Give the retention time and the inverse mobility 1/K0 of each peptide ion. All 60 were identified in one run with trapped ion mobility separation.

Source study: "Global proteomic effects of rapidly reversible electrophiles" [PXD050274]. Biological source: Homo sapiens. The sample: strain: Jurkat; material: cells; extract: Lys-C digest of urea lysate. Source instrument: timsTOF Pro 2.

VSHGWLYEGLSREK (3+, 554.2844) RT 27.3 min; 1/K0 = 0.836
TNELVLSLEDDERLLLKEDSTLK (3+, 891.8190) RT 45.5 min; 1/K0 = 1.108
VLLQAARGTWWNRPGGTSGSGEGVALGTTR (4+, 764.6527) RT 31.7 min; 1/K0 = 1.018
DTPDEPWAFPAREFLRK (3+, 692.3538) RT 38.7 min; 1/K0 = 0.870
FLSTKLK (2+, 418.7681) RT 20.6 min; 1/K0 = 0.791
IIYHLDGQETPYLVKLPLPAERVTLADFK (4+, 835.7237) RT 42.4 min; 1/K0 = 1.105
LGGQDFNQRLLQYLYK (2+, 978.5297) RT 40.4 min; 1/K0 = 1.200
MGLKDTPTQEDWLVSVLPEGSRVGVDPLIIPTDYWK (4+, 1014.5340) RT 50.4 min; 1/K0 = 0.994
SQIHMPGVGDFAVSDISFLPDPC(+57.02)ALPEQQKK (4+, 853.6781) RT 44.4 min; 1/K0 = 1.035
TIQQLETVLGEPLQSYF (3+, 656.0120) RT 54.6 min; 1/K0 = 0.920
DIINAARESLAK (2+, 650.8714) RT 30.6 min; 1/K0 = 0.984
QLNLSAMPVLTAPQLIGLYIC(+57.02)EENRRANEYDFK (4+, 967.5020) RT 51.2 min; 1/K0 = 1.109
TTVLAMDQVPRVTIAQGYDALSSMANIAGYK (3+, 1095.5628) RT 49.7 min; 1/K0 = 1.262
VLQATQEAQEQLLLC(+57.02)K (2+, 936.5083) RT 33.2 min; 1/K0 = 1.141
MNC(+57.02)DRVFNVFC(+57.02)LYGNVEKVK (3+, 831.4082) RT 39.0 min; 1/K0 = 1.063
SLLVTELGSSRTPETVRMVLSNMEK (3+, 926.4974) RT 42.1 min; 1/K0 = 1.162
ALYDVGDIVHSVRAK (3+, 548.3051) RT 32.3 min; 1/K0 = 0.818
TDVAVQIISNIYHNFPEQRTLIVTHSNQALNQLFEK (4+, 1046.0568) RT 49.6 min; 1/K0 = 1.059
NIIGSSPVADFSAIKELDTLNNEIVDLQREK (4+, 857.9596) RT 48.6 min; 1/K0 = 1.053
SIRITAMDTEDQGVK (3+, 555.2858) RT 25.6 min; 1/K0 = 0.812
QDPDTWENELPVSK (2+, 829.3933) RT 33.0 min; 1/K0 = 1.037
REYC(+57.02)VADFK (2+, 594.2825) RT 23.5 min; 1/K0 = 0.920
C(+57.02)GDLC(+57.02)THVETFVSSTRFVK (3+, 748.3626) RT 35.3 min; 1/K0 = 0.998
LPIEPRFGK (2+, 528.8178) RT 26.7 min; 1/K0 = 0.869
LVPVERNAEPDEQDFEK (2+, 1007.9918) RT 25.3 min; 1/K0 = 1.173
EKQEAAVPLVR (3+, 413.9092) RT 26.2 min; 1/K0 = 0.731
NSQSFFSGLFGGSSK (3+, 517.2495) RT 42.2 min; 1/K0 = 0.804
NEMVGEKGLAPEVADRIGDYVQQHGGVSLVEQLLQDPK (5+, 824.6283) RT 47.7 min; 1/K0 = 1.053
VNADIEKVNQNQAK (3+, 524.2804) RT 18.0 min; 1/K0 = 0.807
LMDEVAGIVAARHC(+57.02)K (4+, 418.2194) RT 28.3 min; 1/K0 = 0.721
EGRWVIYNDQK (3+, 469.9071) RT 25.4 min; 1/K0 = 0.757
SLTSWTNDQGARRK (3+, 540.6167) RT 19.8 min; 1/K0 = 0.801
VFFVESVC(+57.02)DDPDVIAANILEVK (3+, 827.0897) RT 51.0 min; 1/K0 = 1.065
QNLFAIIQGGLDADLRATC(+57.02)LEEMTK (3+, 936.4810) RT 52.0 min; 1/K0 = 1.024
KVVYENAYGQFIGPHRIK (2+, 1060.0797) RT 26.8 min; 1/K0 = 1.203
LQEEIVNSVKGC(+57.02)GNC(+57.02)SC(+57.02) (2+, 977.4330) RT 25.7 min; 1/K0 = 1.116
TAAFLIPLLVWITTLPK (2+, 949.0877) RT 56.7 min; 1/K0 = 1.246
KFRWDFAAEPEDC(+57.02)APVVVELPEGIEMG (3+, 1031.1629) RT 46.5 min; 1/K0 = 1.029
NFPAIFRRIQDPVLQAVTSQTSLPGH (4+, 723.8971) RT 42.9 min; 1/K0 = 0.953
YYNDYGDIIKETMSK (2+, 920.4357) RT 35.5 min; 1/K0 = 1.154
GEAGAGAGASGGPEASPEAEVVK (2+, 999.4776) RT 23.5 min; 1/K0 = 1.108
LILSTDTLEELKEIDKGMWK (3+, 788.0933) RT 43.9 min; 1/K0 = 1.035
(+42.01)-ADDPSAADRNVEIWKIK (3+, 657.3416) RT 32.5 min; 1/K0 = 0.910
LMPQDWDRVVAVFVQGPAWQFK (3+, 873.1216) RT 53.7 min; 1/K0 = 0.969
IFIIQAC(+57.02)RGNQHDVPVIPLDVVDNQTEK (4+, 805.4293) RT 39.4 min; 1/K0 = 1.044
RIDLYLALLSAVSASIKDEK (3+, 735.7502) RT 51.4 min; 1/K0 = 1.025
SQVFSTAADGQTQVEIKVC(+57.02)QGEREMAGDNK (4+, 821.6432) RT 32.0 min; 1/K0 = 0.986
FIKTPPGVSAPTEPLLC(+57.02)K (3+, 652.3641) RT 32.4 min; 1/K0 = 0.917
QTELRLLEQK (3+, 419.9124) RT 26.1 min; 1/K0 = 0.731
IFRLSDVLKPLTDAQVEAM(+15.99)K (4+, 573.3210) RT 42.0 min; 1/K0 = 0.860
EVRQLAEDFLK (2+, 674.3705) RT 32.5 min; 1/K0 = 0.972
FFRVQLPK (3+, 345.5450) RT 30.6 min; 1/K0 = 0.718
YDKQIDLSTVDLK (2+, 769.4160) RT 29.8 min; 1/K0 = 1.055
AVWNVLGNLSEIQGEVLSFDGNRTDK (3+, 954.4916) RT 51.5 min; 1/K0 = 1.090
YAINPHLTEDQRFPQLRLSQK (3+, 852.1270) RT 31.2 min; 1/K0 = 1.014
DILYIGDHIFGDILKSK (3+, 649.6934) RT 47.0 min; 1/K0 = 0.916
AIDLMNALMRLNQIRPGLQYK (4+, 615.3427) RT 46.1 min; 1/K0 = 0.841
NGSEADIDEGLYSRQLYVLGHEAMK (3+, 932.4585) RT 37.0 min; 1/K0 = 1.119
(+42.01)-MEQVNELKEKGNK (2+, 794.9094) RT 24.6 min; 1/K0 = 1.056
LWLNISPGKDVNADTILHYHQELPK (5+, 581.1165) RT 38.2 min; 1/K0 = 0.892